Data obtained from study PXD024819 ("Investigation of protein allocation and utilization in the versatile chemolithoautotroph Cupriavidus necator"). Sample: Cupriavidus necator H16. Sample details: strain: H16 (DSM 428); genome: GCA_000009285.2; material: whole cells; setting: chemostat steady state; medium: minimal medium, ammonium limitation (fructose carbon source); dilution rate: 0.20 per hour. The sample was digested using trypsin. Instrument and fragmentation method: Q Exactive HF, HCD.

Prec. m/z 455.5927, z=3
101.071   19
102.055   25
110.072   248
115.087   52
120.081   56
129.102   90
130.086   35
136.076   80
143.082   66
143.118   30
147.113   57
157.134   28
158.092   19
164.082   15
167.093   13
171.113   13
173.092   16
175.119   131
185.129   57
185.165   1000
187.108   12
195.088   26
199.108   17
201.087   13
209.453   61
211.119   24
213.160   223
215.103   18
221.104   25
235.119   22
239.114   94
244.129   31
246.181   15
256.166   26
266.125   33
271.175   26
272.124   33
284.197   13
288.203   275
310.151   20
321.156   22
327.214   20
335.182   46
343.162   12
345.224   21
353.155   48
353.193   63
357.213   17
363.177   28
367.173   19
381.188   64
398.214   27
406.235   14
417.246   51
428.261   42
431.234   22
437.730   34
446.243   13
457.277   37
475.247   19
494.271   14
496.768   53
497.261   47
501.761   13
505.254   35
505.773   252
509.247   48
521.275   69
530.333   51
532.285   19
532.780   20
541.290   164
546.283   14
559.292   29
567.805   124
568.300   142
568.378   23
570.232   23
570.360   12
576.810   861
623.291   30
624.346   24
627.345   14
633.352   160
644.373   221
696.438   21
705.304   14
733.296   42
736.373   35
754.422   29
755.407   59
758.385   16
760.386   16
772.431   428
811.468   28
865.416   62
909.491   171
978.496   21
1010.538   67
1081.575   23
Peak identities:
ion	m/z
imm Q	101.071
imm E	102.055
imm H	110.072
internal AA-CO	115.087
internal AA	143.082
internal IA-CO	157.134
y1-NH3	158.092
internal AT	173.092
y1	175.119
internal IA	185.129
a2	185.165
internal TH-CO	211.119
b2	213.160
internal TH-H2O	221.104
internal TH	239.114
internal AAT	244.129
internal IAA	256.166
internal HQ	266.125
y2-NH3	271.175
b3	284.197
y2	288.203
internal ATH	310.151
internal IAAT	357.213
internal THQ	367.173
internal AATH	381.188
y3	417.246
y7-H2O^2	446.243
y8-H2O^2	496.768
y8-NH3^2	497.261
y8^2	505.773
y4	530.333
y9-H2O^2	532.285
y9-NH3^2	532.780
y9^2	541.290
y10-H2O^2	567.805
y10-NH3^2	568.300
y10^2	576.810
y11-H2O^2	624.346
y5-NH3	627.345
y11^2	633.352
y5	644.373
y6-H2O	754.422
y6-NH3	755.407
y6	772.431
y7	909.491
y8	1010.538
y9	1081.575
Possible peptides:
#1 VIAATHQNLELR	confident, 99%
Mods: none | Formula: C59H101N19O18 | Precursor error: -0.7 ppm | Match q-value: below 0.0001 | Protein: DNA-binding transcriptional regulator NtrC (ntrC, Q0K993) | Position in protein: 272-283 | Protein's organism: Cupriavidus necator | Order not shown by the fragments: none